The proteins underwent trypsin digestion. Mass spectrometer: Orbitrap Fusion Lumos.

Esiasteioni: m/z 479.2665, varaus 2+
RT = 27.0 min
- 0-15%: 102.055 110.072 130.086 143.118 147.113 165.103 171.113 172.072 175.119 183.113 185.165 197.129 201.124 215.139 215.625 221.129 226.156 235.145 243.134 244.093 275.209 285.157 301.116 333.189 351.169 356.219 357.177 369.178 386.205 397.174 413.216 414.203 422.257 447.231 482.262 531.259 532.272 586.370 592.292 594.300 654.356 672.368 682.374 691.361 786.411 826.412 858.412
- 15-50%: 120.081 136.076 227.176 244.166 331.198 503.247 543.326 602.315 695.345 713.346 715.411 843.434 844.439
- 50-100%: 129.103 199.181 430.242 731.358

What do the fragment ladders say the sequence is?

The neutral mass of the precursor (m/z 479.2665, 2+) is 956.518 Da.

The y-ion series, read from the C-terminus, with a start of 19.018 (water plus a proton):
y1 147.113: +128.095 = K
y2 244.166: +97.053 = P
y3 331.198: +87.032 = S
y5 503.247: +172.049 = a gap (could be D + G, in either order)
y6 602.315: +99.068 = V
y7 731.358: +129.043 = E
y8 844.439: +113.081 = L/I
The whole peptide (MH+) lies 113.09 above the last y ion, matching L/I

b ions, from the N-terminus, starting at a proton (1.007):
b2 227.176: +226.169 = a mass that would fit L/I + L/I
b3 356.219: +129.043 = E

The steps fix LLEV{172.049}SPK, where a mass stands for residues that they leave open. Mass does not tell L from I, so L stands for either.

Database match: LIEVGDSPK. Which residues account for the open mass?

172.049 Da is GD, whose residues add up to 172.048.
Calculated mass 956.518 Da; observed 956.518 Da.

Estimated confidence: 99%
Fragment ions: immonium E (102.055) | y(1)-H2O (129.103) | y(1)-NH3 (130.086) | y(1) (147.113) | a(2) (199.181) | internal IE-CO (215.139) | y(2)-H2O (226.156) | b(2) (227.176) | internal IE (243.134) | y(2) (244.166) | y(3) (331.198) | b(3) (356.219) | y(7)-H2O 2+ (357.177) | y(5) (503.247) | y(6) (602.315) | y(7)-H2O (713.346) | y(7) (731.358) | y(8) (844.439)